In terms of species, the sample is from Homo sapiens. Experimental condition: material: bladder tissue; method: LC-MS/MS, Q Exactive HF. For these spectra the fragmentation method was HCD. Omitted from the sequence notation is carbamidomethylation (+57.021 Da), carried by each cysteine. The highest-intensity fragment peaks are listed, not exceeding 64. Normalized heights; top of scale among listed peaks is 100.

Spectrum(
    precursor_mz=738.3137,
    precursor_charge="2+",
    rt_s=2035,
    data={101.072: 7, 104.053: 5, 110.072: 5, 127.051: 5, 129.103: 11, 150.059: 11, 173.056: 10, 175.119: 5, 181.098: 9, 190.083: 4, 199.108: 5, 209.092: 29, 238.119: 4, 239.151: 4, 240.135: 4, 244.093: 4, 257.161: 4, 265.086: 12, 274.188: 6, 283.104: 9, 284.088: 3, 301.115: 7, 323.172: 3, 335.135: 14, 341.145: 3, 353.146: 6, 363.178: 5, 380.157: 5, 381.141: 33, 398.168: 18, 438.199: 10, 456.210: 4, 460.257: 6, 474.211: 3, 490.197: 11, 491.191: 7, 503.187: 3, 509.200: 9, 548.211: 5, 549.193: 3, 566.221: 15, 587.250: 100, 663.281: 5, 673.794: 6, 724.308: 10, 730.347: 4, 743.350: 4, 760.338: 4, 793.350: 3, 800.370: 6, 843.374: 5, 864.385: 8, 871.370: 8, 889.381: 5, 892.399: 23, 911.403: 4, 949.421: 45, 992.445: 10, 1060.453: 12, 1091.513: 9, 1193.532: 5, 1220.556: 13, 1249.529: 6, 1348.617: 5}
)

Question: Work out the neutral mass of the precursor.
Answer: Computed: 1474.613 Da. Method: (m/z − 1.00728) × 2.

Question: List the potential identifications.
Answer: EPGDQGPAHPPGADM [almost certain]

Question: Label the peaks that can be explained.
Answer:
101.072  imm Q
104.053  imm M
110.072  imm H
150.059  y1+
173.056  internal GD
199.108  a2+
209.092  b2-H2O+
244.093  internal DQ
265.086  y2+
301.115  internal GDQ
323.172  internal PPGA
341.145  internal PGAD
363.178  internal GPAH
381.141  b4-H2O+
398.168  internal PGDQ
438.199  internal PPGAD
490.197  y5+
509.200  b5-H2O+
566.221  b6-H2O+
587.250  y6+
663.281  b7-H2O+
673.794  y14++
724.308  y7+
871.370  b9-H2O+
889.381  b9+
892.399  y9+
949.421  y10+
1060.453  y11-NH3+
1193.532  b13-H2O+
1249.529  y13+

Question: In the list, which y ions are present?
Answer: y1, y2, y5, y6, y7, y9, y10, y13 and y14.

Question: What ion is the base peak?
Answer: You are looking at y6+ at m/z 587.250, which corresponds to the last 6 residues (PPGADM), charge 1+.